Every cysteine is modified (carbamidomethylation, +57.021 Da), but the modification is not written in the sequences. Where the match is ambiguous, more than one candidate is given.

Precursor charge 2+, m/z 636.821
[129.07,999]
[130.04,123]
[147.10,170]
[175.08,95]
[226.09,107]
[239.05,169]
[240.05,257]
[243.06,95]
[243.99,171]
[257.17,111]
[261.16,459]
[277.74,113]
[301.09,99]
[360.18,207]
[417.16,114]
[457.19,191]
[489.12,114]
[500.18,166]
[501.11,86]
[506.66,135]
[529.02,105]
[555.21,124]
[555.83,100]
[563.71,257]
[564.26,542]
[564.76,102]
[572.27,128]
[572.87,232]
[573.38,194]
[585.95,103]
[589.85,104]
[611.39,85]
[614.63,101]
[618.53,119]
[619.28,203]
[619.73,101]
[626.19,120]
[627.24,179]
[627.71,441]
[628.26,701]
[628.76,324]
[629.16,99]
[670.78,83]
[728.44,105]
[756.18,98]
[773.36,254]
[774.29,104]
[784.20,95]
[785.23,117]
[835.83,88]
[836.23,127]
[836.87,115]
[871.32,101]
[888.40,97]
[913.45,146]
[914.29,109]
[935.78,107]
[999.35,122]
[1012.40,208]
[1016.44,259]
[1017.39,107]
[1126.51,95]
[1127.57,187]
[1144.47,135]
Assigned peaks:
147.10 → y1 +K
261.16 → y2 +N
360.18 → y3 +V
489.12 → y4 +E
626.19 → y5 +H
773.36 → y6 +F
888.40 → y7 +D
1016.44 → y8 +Q
1144.47 → y9 +Q
572.87 → y9++
257.17 → b2 +KQ
500.18 → b4 +QD
913.45 → b7 +FHE
1012.40 → b8 +V
1126.51 → b9 +N
129.07 → y1-H2O
243.06 → y2-H2O
871.32 → y7-NH3
239.05 → b2-H2O
240.05 → b2-NH3
619.28 → a5
564.26 → b9++ or y9-H2O++
628.26 → precursor-H2O++
774.29 → y6 isotope
914.29 → b7 isotope
1017.39 → y8 isotope
Peptide call: KQQDFHEVNK, probability 99%
Modified residues: none; Formula: C55H85N17O18; Intensity explained: 54%; From protein: Sciellin (SCEL, O95171); Measured neutral mass: 1271.627 Da

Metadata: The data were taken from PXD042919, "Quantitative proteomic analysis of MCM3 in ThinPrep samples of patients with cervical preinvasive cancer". Derived from Homo sapiens. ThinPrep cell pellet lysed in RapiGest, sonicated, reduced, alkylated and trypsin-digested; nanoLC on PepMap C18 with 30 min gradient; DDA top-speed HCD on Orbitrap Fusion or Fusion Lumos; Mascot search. Experimental condition: material: cervical cytology cells (ThinPrep liquid-based sample); method: Orbitrap Fusion Lumos, DDA. Proteins were cut into peptides with trypsin. MS2 resolution: low (0.5 m/z tolerance).